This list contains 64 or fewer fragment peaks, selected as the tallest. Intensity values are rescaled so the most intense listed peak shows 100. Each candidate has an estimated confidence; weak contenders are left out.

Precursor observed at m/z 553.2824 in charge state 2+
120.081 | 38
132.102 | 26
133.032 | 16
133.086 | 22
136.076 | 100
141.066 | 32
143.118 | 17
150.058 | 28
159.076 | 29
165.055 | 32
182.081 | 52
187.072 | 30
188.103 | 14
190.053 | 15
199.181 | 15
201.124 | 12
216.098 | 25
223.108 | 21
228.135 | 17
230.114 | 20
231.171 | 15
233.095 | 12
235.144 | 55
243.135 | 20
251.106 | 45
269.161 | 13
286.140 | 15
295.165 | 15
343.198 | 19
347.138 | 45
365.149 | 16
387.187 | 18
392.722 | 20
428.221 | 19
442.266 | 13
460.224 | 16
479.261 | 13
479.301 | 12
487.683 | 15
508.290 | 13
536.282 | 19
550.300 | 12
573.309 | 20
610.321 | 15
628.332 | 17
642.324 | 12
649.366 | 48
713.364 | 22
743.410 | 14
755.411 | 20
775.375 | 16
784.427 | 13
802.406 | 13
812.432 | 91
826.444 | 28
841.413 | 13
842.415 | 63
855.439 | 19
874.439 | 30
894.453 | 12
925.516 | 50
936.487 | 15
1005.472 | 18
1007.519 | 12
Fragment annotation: y_1 at 150.058, y_2 at 251.106, y_3 at 365.149, b_2 at 187.072, b_3 at 286.140, b_4 at 387.187, b_6 at 628.332, y_2-H2O at 233.095, y_3-H2O at 347.138, y_4-H2O at 460.224, y_5-H2O at 573.309, y_7-H2O at 802.406, b_6-H2O at 610.321, a_2 at 159.076, TQL internal at 343.198, VTQL internal at 442.266
Call: GEVTQLLNTM
Probability correct: 99%
Chemical formula: C46H80N12O17S
Calculated monoisotopic mass: 1104.5485 Da
Precursor mass error: +1.6 ppm
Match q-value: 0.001
Protein: Neuroblast differentiation-associated protein AHNAK (AHNAK, Q09666)
Residues: 68-77
Residues the ladder does not order: G1-E2, Q5-L6

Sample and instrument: Sample from Homo sapiens. The sample: material: primary tumor tissue (large intestine); clinical group: colorectal adenocarcinoma; extract: HLA class I peptides (W6/32 immunoprecipitation). Enzyme: none (no digestion step). The spectra were recorded on Orbitrap Ascend.